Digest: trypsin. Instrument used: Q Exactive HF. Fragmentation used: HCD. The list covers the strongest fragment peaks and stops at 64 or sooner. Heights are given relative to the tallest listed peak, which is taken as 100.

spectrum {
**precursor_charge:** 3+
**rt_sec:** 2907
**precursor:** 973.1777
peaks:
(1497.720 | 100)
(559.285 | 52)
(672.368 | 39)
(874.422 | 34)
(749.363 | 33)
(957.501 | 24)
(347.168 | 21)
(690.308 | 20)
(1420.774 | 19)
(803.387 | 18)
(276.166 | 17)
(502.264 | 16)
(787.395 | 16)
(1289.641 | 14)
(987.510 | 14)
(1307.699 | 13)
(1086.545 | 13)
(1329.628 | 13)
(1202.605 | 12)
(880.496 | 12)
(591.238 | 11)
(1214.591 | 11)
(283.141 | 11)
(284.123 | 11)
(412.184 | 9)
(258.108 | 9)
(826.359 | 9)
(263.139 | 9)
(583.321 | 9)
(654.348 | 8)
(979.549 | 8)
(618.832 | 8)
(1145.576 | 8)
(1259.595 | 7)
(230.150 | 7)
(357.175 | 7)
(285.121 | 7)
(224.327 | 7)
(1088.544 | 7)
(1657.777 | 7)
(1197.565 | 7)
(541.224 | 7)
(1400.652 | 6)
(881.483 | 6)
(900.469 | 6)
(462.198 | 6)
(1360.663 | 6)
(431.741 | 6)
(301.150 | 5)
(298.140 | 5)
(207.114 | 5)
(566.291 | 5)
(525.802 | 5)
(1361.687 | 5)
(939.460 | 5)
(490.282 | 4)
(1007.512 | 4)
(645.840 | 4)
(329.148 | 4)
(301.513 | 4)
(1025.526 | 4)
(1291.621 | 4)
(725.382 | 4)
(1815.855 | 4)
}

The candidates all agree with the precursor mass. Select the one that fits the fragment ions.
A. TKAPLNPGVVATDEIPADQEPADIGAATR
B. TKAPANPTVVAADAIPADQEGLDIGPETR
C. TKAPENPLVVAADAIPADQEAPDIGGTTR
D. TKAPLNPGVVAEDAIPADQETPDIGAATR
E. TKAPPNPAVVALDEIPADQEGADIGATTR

B
Compare the matched b and y ions: 2 for A, 23 for B, 3 for C, 2 for D and 3 for E.

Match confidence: good
Peak annotations: 230.150 -> b2 | 258.108 -> internal-QE | 276.166 -> y2 | 283.141 -> internal-PAN | 284.123 -> internal-PAD | 329.148 -> internal-AADA | 357.175 -> internal-VAAD | 412.184 -> internal-PADQ | 431.741 -> b9-H2O++ | 490.282 -> b10++ | 502.264 -> y4 | 525.802 -> b11++ | 541.224 -> internal-PADQE | 559.285 -> y5 | 566.291 -> b6-NH3 | 583.321 -> b6 | 618.832 -> b13++ | 645.840 -> b14-NH3++ | 654.348 -> b14++ | 672.368 -> y6 | 749.363 -> y14++ | 787.395 -> y7 | 880.496 -> b9 | 900.469 -> y8 | 957.501 -> y9 | 979.549 -> b10 | 1086.545 -> y10 | 1197.565 -> y11-NH3 | 1214.591 -> y11 | 1307.699 -> b14 | 1329.628 -> y12 | 1400.652 -> y13 | 1420.774 -> b15 | 1497.720 -> y14